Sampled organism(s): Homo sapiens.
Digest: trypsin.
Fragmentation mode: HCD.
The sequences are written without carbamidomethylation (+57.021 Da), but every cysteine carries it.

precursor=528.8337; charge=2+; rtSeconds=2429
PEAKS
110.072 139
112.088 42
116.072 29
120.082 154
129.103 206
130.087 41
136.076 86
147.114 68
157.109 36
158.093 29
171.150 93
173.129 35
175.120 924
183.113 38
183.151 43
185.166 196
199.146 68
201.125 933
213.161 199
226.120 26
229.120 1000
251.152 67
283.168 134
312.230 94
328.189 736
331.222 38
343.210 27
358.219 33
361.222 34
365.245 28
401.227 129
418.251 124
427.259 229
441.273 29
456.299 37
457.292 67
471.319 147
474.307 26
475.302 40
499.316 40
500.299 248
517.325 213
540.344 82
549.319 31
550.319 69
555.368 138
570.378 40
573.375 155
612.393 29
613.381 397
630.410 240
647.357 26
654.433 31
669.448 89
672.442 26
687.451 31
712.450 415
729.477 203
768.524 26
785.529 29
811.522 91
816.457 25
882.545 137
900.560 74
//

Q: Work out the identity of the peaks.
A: 229.120 -> b2 | 201.125 -> a2 | 175.120 -> y1 | 328.189 -> b3 | 712.450 -> y6-NH3 | 613.381 -> y5-NH3 | 500.299 -> y4-NH3 | 630.410 -> y5 | 427.259 -> b4 | 517.325 -> y4 | 729.477 -> y6 | 213.161 -> int(LV) | 185.166 -> int(LV-CO) | 471.319 -> y8++ | 882.545 -> b8 | 401.227 -> y3-NH3 | 418.251 -> y3 | 312.230 -> int(LVV) | 171.150 -> int(VV-CO) | 811.522 -> y7-NH3 | 540.344 -> b5 | 199.146 -> int(VV) | 112.088 -> imm R-NH3 | 499.316 -> y4-H2O | 331.222 -> y2 | 456.299 -> int(LVSR) | 157.109 -> y1-H2O | 158.093 -> y1-NH3 | 612.393 -> y5-H2O | 365.245 -> y6++ | 343.210 -> int(VSR)

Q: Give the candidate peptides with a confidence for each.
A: DLVVLVSRR, 99%

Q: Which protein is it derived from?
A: Acetyl-coenzyme A thioesterase (ACOT12, Q8WYK0), residues 450 to 458.

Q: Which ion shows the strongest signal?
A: Identity of m/z 229.120: b2 - the first 2 residues (DL), charge 1+.

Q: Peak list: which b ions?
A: b2, b3, b4, b5 and b8.